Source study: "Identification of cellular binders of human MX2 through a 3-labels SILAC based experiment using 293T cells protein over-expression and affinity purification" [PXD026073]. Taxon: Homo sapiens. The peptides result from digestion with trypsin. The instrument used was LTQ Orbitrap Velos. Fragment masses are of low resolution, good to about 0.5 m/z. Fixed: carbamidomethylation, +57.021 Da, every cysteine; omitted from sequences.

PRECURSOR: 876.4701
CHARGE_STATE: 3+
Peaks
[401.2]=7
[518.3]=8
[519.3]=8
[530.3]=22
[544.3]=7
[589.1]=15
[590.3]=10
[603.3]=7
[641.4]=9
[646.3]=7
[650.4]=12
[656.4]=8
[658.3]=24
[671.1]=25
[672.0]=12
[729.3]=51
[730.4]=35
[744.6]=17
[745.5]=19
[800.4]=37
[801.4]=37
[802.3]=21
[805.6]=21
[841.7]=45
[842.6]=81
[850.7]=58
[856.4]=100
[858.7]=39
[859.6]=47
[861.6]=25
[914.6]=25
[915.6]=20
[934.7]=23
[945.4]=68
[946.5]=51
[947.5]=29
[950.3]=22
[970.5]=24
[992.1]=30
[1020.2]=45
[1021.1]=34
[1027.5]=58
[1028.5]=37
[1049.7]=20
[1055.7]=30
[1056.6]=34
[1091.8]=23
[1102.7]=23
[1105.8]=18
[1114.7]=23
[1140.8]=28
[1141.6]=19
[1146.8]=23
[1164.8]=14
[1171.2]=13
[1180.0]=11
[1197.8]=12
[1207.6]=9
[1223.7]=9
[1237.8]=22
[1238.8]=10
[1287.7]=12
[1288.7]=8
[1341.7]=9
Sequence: LAYVAAGDLAPINAFIGGLAAQEVM(ox)K(+8) [0.99]
Molecular formula: C113[13C]6H191N27[15N]2O35S
Theoretical neutral mass: 2626.3920 Da
Precursor error: -1.3 ppm
Intensity explained: 47%
Cleavages seen: 14 of 25
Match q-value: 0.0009
Protein: Ubiquitin-like modifier-activating enzyme 1 (UBA1, P22314)
Protein positions: 386-411
What each peak is: y3 401.2, b5 518.3, y4 530.3, b7 646.3, y5 658.3, b14(2+) or y13-18(2+) 671.1, y6 729.3, b15(2+) 744.6, y7 800.4, y16(2+) 841.7, b9-18 856.4, b19(2+) 914.6, b10 945.4, b10 13C 946.5, b20(2+) 950.3, y9 970.5, y20(2+) 1020.2, y10 1027.5, y10 13C 1028.5, b22(2+) 1049.7, y21(2+) 1055.7, y23(2+) 1140.8, y12 1287.7, y12 13C 1288.7, y13-17 1341.7